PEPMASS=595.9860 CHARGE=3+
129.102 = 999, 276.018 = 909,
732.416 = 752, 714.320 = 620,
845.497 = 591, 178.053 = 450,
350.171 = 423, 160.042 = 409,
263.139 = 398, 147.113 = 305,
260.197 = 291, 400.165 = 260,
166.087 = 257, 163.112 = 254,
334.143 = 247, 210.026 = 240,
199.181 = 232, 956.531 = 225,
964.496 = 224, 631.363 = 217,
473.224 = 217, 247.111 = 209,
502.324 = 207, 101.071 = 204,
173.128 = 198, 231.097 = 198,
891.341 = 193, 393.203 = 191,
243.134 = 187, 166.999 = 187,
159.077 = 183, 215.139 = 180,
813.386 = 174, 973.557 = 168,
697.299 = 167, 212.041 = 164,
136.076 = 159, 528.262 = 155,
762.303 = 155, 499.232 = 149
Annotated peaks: {"y1+ +K": 147.11, "y2+ +I": 260.20, "y4+ +IE": 502.32, "y5+ +E": 631.36, "y6+ +T": 732.42, "y7+ +L": 845.50, "y8+ +Q": 973.56, "b7+": 714.32, "b8+ +V": 813.39, "y1-H2O+": 129.10, "y8-NH3+": 956.53, "b7-NH3+": 697.30, "a2+": 159.08, "internal PGMN": 400.17, "internal TEIE": 473.22, "internal PGMNV": 499.23, "immonium Q": 101.07}
Best hit: GEKPGMNVQLTEIEIK [high]
Calculated mass: 1784.9342 Da
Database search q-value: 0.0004
Observed mass: 1784.936 Da
Order taken from the database: G1-N7, I13-E14

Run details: Proteins were subjected to digestion with trypsin. Spectra from Q Exactive, fragmentation method HCD.